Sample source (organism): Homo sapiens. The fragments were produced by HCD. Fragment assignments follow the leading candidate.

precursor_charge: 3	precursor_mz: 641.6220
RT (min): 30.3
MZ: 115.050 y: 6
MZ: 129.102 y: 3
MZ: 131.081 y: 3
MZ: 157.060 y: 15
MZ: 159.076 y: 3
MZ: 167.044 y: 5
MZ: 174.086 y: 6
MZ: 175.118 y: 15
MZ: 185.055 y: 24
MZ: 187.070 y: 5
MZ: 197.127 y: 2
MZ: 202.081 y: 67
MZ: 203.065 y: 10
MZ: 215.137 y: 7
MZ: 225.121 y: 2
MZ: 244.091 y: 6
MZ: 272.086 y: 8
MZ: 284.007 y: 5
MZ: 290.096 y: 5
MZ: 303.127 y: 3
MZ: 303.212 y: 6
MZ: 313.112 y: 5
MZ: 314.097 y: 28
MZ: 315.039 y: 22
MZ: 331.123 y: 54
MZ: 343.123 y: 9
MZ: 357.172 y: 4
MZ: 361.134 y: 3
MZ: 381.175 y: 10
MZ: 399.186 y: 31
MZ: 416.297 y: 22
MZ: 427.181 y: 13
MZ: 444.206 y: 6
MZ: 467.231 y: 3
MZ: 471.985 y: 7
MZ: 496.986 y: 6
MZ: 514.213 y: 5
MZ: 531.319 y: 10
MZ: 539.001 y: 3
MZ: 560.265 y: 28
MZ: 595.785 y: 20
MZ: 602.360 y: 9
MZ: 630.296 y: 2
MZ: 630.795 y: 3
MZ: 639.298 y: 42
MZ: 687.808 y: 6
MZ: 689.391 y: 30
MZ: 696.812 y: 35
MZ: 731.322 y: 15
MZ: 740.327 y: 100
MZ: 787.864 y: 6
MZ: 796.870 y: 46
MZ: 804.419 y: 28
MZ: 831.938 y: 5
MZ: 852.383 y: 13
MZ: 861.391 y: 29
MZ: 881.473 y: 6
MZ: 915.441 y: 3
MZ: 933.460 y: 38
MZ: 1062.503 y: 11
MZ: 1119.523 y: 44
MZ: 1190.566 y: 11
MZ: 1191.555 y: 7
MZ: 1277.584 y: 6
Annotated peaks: 175.118 [y1 +R], 303.212 [y2 +K], 416.297 [y3 +L], 531.319 [y4 +D], 602.360 [y5 +A], 689.391 [y6 +S], 804.419 [y7 +D], 933.460 [y8 +E], 467.231 [y8++], 1062.503 [y9 +E], 1119.523 [y10 +G], 560.265 [y10++], 1190.566 [y11 +A], 595.785 [y11++], 1277.584 [y12 +S], 639.298 [y12++], 696.812 [y13++ +D], 740.327 [y14++ +S], 796.870 [y15++ +L], 861.391 [y16++ +E], 202.081 [b2 +SN], 331.123 [b3 +E], 444.206 [b4 +L], 915.441 [y8-H2O], 630.296 [y12-H2O++], 687.808 [y13-H2O++], 731.322 [y14-H2O++], 787.864 [y15-H2O++], 852.383 [y16-H2O++], 185.055 [b2-NH3], 313.112 [b3-H2O], 314.097 [b3-NH3], 427.181 [b4-NH3], 514.213 [b5-NH3], 174.086 [a2], 303.127 [a3], 131.081 [int SA-CO], 159.076 [int SA], 187.070 [int GE], 203.065 [int SD], 244.091 [int NE], 272.086 [int SDS-H2O], 290.096 [int SDS], 357.172 [int NEL], 361.134 [int SDSA], 630.795 [y12-H2O++ isotope]
Putative peptide: SNELSDSAGEEDSADLKR (confidence 99%)
Mods: none | Chemical formula: C75H123N23O36 | Mass error: -3.1 ppm | Cleavages seen: 16 of 17 | Protein match: ATPase MORC2 (MORC2, Q9Y6X9) | Location: 773-790 | Observed mass: 1921.844 Da | Order not fixed by the main ion series: S1-N2